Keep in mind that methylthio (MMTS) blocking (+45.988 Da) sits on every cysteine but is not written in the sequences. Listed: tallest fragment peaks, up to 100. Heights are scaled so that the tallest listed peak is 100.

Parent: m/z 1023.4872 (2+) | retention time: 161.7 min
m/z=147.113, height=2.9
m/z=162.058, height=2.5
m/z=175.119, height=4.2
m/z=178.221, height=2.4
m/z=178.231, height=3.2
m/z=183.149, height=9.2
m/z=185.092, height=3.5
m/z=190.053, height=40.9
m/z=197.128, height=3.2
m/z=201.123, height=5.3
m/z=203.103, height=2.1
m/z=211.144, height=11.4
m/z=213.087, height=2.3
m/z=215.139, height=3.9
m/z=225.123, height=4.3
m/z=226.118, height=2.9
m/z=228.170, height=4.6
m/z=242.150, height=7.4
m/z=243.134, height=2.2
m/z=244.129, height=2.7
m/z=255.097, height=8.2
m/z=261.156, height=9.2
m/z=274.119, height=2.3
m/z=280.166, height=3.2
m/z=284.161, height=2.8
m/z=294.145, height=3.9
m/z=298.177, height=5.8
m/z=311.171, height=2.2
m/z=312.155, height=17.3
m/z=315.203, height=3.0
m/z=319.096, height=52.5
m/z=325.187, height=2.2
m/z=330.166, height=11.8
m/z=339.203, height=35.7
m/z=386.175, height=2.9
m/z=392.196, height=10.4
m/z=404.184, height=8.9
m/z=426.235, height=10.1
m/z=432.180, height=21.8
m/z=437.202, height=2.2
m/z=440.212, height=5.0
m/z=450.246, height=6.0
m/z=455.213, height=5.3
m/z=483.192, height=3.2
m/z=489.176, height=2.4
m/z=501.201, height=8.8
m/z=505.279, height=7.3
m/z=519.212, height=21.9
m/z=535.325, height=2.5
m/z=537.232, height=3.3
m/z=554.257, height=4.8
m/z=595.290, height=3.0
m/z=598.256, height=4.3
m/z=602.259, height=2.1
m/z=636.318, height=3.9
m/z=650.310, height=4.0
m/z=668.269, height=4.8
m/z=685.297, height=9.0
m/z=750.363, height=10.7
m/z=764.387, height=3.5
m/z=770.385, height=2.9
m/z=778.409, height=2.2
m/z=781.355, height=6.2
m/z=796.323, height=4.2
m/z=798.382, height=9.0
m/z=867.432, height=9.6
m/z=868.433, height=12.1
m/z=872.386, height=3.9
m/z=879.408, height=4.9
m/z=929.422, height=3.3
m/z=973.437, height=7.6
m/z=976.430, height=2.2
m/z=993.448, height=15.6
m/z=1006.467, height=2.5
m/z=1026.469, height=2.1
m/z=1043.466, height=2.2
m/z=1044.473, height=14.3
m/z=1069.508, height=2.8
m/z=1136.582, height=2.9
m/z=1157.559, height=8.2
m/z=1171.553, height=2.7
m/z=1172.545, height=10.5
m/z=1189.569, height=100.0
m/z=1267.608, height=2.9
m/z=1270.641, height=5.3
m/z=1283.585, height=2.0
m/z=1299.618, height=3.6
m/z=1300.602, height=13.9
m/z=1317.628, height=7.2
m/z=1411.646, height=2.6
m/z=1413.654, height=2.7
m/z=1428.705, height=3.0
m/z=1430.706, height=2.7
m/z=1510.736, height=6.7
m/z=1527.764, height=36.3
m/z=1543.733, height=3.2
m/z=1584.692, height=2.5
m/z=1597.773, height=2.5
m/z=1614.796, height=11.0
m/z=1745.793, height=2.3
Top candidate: [+42.0106]-M[+15.9949]ELSPLQPVNENMLMNK
Posterior probability: 99%
Modified residues: acetylation on the N-terminus and oxidation on M1; Elemental formula: C86H144N22O29S3; Calculated mass: 2044.9632 Da; Error: -1.6 ppm; Explained intensity: 78%; Cleavages seen: 15 of 16; Protein match: DNA topoisomerase 2-alpha (Top2a, Q01320); Residues: 1-17; Taxon: Mus musculus; Observed mass: 2044.960 Da
Assigned peaks:
1189.57	y10
319.10	b2
190.05	b1
1527.76	y13
339.20	internal PLQ
519.21	b4
432.18	b3
312.16	internal ELS-H2O
993.45	y8
1300.60	y11-NH3
330.17	internal ELS
211.14	internal PL
1614.80	y14
750.36	y6
1172.55	y10-NH3
392.20	y3
426.24	internal SPLQ
261.16	y2
183.15	internal PL-CO
685.30	internal PVNENM
404.18	a3
501.20	b4-H2O
255.10	b2-CH4SO
242.15	internal LQ
505.28	y4
1317.63	y11
1510.74	y13-NH3
298.18	internal LSP
201.12	internal LS
455.21	b4-CH4SO
440.21	internal PVNE
879.41	y7
554.26	internal PVNEN
225.12	internal EL-H2O
598.26	b5-H2O
650.31	y11-H2O++
215.14	internal EL-CO
636.32	y5
1299.62	y11-H2O
185.09	internal SP
764.39	y13++
197.13	internal PV
280.17	internal LSP-H2O
595.29	y10++
226.12	internal QP
147.11	y1
1430.71	y12
244.13	y2-NH3
1171.55	y10-H2O
162.06	a1
1597.77	y14-NH3
535.33	internal PLQPV
489.18	internal NENM
311.17	internal PVN
976.43	y8-NH3
243.13	internal EL
325.19	internal QPV

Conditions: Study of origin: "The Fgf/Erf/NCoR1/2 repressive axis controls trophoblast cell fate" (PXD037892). The sample was prepared from Mus musculus. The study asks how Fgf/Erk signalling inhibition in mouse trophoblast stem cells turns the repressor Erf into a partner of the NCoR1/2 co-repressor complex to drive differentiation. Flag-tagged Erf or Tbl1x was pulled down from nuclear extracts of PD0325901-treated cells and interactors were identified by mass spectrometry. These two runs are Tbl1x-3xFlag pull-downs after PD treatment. The sample: strain: TSGFP trophoblast stem cell line; material: trophoblast stem cells; genotype: Tbl1x-3xFlag overexpression; treatment: PD0325901; dose: 3 µM; extract: anti-FLAG co-immunoprecipitation of nuclear extract, on-bead digest; method: Orbitrap Fusion Lumos. Digestion: trypsin. Fragmented by HCD.